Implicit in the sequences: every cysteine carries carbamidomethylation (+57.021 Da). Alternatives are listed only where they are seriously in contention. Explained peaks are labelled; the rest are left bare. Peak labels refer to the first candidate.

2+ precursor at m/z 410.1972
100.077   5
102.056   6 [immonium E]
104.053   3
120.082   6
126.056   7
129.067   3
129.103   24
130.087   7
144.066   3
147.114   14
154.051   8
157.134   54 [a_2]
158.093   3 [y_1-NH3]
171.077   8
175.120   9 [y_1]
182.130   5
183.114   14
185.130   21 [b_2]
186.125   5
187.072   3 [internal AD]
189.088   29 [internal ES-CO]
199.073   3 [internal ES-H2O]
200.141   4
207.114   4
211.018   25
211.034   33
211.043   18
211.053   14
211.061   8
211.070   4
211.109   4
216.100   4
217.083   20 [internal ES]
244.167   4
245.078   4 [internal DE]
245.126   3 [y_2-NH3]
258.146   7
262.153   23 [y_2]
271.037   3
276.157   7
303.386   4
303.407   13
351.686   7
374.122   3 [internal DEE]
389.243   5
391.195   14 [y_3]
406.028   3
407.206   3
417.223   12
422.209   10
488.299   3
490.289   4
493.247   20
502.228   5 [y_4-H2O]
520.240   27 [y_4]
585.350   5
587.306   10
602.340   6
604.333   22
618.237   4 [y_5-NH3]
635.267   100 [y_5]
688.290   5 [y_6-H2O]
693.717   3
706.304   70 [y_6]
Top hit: LADEESR
How sure: 99%
PTMs: none
Share of listed intensity explained: 52%
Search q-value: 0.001
Residues whose order the peaks leave open: none

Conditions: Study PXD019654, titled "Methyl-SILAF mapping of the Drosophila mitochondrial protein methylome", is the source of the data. The sample material stems from Drosophila melanogaster. The peptides result from digestion with trypsin. Fragmented by HCD.